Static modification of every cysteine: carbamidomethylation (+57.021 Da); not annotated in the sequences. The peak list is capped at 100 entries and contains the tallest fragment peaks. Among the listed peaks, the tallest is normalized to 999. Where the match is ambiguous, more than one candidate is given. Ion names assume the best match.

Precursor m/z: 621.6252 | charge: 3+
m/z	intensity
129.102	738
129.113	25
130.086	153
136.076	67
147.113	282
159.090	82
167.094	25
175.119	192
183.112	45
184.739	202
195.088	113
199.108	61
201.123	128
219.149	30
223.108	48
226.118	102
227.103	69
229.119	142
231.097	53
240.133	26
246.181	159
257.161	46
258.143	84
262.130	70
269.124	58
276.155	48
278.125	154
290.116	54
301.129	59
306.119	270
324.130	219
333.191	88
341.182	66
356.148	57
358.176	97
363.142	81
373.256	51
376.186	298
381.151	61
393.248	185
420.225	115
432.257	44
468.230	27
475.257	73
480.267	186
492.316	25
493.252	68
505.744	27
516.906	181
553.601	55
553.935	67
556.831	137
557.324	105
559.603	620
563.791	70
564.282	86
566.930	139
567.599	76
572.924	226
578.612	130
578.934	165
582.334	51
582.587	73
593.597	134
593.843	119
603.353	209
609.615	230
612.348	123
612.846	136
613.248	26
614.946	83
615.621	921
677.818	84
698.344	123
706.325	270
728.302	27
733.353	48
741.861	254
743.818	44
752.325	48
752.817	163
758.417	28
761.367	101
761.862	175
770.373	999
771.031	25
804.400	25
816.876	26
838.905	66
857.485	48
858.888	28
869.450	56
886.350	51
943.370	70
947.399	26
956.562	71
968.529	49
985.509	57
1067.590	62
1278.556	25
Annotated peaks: y1 (147.113), y2 (276.155), y3 (432.257), y7++ (480.267), y11++ (698.344), y12++ (741.861), y13++ (770.373), y14++ (838.905), y14+++ (559.603), y15+++ (578.612), b3 (324.130), b4 (381.151), b15++ (858.888), y1-H2O (129.102), y1-NH3 (130.086), y2-H2O (258.143), y12-NH3++ (733.353), y13-H2O++ (761.367), y13-NH3++ (761.862), b3-H2O (306.119), b4-H2O (363.142), precursor-H2O+++ (615.621), imm R (129.113)
Shortlist:
  EGHGSSSFDRELEREK: 0.99
Formula: C76H119N25O30
Theoretical neutral mass: 1861.8555 Da
Error: -0.9 ppm
Explained intensity: 45%
Cleavages seen: 9 of 15
From protein: Pre-mRNA-splicing factor 38B (PRPF38B, Q5VTL8)
Protein positions: 284-299

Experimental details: Source organism: Homo sapiens. The sample: material: high-grade serous ovarian tumour tissue; clinical group: high-grade serous ovarian cancer. Cleaved with trypsin. The data were collected using HCD fragmentation.